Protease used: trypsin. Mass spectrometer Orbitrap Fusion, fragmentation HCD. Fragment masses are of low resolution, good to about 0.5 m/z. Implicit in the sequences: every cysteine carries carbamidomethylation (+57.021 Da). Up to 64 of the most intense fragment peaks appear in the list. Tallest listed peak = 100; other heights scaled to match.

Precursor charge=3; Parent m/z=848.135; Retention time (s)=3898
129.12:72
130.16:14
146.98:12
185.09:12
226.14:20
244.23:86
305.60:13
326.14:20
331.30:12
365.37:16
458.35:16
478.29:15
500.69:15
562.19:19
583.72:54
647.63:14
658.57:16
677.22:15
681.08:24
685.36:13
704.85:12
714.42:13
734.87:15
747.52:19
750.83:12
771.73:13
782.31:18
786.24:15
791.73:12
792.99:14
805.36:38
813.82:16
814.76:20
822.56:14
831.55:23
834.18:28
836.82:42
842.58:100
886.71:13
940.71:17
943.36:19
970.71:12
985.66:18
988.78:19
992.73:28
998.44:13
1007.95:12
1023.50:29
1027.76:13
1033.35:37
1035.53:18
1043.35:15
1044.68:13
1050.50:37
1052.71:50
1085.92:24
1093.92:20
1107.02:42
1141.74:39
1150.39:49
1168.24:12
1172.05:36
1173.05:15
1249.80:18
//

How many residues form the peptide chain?
Number of residues: 23.

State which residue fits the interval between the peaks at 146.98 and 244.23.
The residue mass of proline (P) is 97.05, which matches the gap of 97.25.

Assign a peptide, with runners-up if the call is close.
KAMFANMSAALIKHEQIVTTLPK, probability 0.99

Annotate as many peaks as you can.
- y1-H2O, 129.12
- y1, 146.98
- y2-H2O, 226.14
- y2, 244.23
- b3, 331.30
- y4, 458.35
- b4, 478.29
- y16+++ or y10++, 583.72
- y11++, 647.63
- y6, 658.57
- y7, 771.73
- b15++ or y15-H2O++, 822.56
- y15++, 831.55
- precursor-H2O+++, 842.58
- b16++, 886.71
- y17++, 940.71
- b17++, 943.36
- b18++, 992.73
- b10, 1023.50
- y19++, 1033.35
- b19++, 1043.35
- b20++, 1093.92
- y20++, 1107.02
- b21++, 1150.39
- y21++, 1172.05
- b12, 1249.80

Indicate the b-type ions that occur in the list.
b3, b4, b10, b12, b16, b17, b18, b19, b20 and b21.